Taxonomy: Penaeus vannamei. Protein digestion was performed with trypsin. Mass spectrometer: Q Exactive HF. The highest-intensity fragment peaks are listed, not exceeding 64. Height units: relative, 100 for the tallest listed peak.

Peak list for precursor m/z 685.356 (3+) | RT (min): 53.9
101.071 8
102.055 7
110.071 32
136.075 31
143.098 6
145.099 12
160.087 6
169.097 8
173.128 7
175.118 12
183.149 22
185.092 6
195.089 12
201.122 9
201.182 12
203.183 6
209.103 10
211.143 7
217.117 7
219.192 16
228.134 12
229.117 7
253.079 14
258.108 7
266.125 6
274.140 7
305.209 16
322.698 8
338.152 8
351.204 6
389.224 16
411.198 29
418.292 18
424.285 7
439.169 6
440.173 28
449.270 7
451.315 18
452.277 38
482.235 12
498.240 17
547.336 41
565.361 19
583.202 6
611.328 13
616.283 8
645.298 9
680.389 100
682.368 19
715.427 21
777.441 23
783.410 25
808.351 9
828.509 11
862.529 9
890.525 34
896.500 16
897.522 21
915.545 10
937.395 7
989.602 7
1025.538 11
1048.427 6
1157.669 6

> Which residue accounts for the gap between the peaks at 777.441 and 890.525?
A residue mass of 113.084, that of leucine or isoleucine (L/I), matches the observed gap of 113.084.

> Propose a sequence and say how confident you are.
  [iTRAQ8plex]-FIDPIVQEYYAHGPT 99%

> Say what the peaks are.
mz,ion
217.117,y_2
274.140,y_3
411.198,y_4
482.235,y_5
645.298,y_6
808.351,y_7
937.395,y_8
452.277,b_1
565.361,b_2
680.389,b_3
777.441,b_4
890.525,b_5
989.602,b_6
102.055,y_1-H2O
1048.427,y_9-NH3
424.285,a_1
862.529,a_5
183.149,int(PI-CO)
195.089,int(HG)
201.122,int(ID-CO)
209.103,int(AH)
211.143,int(PI)
228.134,int(VQ)
229.117,int(ID)
258.108,int(QE)
266.125,int(AHG)
101.071,Imm-Q
110.071,Imm-H
136.075,Imm-Y
305.209,cleaved tag

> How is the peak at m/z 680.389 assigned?
m/z 680.389 is due to b_3, that is, the first 3 residues (FID), charge 1+.